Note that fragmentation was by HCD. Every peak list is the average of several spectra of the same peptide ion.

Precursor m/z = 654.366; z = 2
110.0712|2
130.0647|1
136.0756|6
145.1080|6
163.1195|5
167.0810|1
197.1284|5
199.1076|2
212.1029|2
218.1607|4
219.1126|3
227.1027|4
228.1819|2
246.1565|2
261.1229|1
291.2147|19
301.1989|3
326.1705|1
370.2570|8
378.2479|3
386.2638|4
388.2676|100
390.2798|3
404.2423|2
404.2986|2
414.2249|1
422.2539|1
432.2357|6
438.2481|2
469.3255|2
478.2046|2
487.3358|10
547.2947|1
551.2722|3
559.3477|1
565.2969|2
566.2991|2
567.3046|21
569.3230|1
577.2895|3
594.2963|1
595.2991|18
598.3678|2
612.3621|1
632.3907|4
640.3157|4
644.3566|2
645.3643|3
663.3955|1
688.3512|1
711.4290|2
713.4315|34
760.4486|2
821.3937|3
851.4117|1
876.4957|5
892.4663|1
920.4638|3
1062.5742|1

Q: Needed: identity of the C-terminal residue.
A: K, that is, lysine.

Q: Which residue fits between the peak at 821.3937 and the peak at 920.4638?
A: The peaks are 99.0701 apart, matching valine (V) with residue mass 99.0684.

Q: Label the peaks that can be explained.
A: Y immonium at 136.08; cleaved tag at 145.11; int VP at 197.13; int PE-CO at 199.11; a1 at 218.16; int PE at 227.10; b1 at 246.16; int YP at 261.12; y1 at 291.21; int PEV at 326.17; y2-H2O at 370.26; y2 at 388.27; a2 at 404.24; b2-H2O at 414.22; b2 at 432.24; y3-H2O at 469.33; y3 at 487.34; a3 at 567.30; b3-H2O at 577.29; b3 at 595.30; y4-H2O at 598.37; prec-H2O++ at 645.36; y5 at 713.43; b5 at 821.39; y6 at 876.50; a6 at 892.47; b6 at 920.46; y7 at 1062.57

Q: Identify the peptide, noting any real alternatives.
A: [iTRAQ4plex]-TWYPEVPK[iTRAQ4plex] 99%

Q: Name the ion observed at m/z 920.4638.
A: m/z 920.4638 is b6: the first 6 residues (TWYPEV), charge 1+.

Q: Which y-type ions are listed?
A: y1, y2, y3, y5, y6 and y7.

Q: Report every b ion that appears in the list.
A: b1, b2, b3, b5 and b6.